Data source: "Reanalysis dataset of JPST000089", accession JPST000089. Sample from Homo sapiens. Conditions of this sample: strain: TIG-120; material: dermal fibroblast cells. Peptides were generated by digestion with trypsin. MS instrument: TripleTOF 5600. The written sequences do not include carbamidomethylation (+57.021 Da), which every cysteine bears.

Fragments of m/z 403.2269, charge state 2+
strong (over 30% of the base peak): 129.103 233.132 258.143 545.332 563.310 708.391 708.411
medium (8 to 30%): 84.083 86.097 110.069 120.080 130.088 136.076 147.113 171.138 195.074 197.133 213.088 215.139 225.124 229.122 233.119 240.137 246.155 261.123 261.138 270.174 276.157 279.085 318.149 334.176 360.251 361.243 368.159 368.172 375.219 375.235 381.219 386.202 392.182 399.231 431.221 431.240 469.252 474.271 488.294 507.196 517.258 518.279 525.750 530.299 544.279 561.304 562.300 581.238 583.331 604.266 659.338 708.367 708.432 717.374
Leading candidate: PYGIVEK, 0.80; alternatively something unlisted, 0.20
Observed mass: 804.439 Da
Identified fragments: 545.33: y5, 708.39: y6, 233.13: a2, 258.14: y2-H2O, 129.10: y1-H2O, 86.10: Imm-L/I, 318.15: b3, 334.18: internal YGI, 276.16: y2, 147.11: y1, 261.12: b2, 530.30: b5, 431.22: b4, 375.22: y3, 136.08: Imm-Y, 130.09: y1-NH3, 659.34: b6